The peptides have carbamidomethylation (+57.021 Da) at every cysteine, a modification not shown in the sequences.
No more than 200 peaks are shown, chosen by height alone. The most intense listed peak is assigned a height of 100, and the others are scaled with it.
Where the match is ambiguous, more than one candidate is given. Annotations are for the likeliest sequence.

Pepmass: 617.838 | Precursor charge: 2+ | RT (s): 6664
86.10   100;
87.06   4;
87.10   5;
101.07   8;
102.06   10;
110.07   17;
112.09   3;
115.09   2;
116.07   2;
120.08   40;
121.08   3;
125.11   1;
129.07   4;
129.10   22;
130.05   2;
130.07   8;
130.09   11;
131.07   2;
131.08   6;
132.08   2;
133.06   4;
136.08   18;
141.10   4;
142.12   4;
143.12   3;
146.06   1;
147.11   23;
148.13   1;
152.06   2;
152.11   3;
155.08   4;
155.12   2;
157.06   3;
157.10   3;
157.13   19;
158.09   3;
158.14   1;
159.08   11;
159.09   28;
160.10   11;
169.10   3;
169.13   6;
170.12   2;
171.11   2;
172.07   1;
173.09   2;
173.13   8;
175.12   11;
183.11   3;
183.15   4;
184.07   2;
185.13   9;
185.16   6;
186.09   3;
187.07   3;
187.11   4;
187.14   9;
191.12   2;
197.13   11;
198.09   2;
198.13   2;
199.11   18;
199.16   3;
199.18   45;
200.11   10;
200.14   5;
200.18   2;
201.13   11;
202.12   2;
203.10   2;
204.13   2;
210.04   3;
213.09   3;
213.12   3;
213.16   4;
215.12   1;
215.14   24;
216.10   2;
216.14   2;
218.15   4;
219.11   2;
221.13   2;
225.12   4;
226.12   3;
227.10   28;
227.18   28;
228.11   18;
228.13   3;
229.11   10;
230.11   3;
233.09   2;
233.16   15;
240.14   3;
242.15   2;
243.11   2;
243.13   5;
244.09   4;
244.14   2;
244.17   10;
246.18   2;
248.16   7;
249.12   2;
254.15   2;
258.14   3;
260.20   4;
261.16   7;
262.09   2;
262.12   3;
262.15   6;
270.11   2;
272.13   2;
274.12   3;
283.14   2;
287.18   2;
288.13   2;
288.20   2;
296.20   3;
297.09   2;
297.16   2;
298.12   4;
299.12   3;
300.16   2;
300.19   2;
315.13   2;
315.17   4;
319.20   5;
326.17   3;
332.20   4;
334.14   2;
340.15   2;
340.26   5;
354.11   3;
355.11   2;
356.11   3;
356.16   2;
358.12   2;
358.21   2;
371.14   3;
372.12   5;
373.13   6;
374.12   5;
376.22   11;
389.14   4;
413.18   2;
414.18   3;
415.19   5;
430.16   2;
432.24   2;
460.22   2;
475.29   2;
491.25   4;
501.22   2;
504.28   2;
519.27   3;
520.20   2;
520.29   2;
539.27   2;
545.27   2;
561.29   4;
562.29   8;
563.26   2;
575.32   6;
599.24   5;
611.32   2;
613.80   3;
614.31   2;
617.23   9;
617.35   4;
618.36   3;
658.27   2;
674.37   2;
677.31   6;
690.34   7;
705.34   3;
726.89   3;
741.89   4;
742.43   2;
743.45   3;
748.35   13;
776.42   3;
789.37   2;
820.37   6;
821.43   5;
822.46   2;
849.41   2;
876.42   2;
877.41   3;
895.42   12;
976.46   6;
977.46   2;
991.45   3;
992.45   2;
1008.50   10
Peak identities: 147.11 y1, 248.16 y2, 319.20 y3, 376.22 y4, 491.25 y5, 562.29 y6, 677.31 y7, 748.35 y8, 895.42 y9, 1008.50 y10, 561.29 y11^2, 227.18 b2, 340.26 b3, 129.10 y1-H2O, 130.09 y1-NH3, 358.21 y4-H2O, 545.27 y6-NH3, 877.41 y9-H2O, 199.18 a2, 230.11 int. GAT, 244.09 int. ADG, 315.13 int. ADGA, 332.20 int. LFA, 334.14 int. FAD, 86.10 imm L/I, 120.08 imm F, 87.10 imm L/I 13C, 121.08 imm F 13C, 200.18 a2 13C
Putative peptide: LILFADADGATK (secure)
Mods: none
Molecular formula: C56H91N13O18
Share of listed intensity explained: 34%
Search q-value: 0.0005
Observed mass: 1233.661 Da

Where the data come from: The study's record names Caenorhabditis elegans and Homo sapiens. Digestion enzyme: trypsin. Fragmentation was carried out by HCD, with Q Exactive HF as the instrument.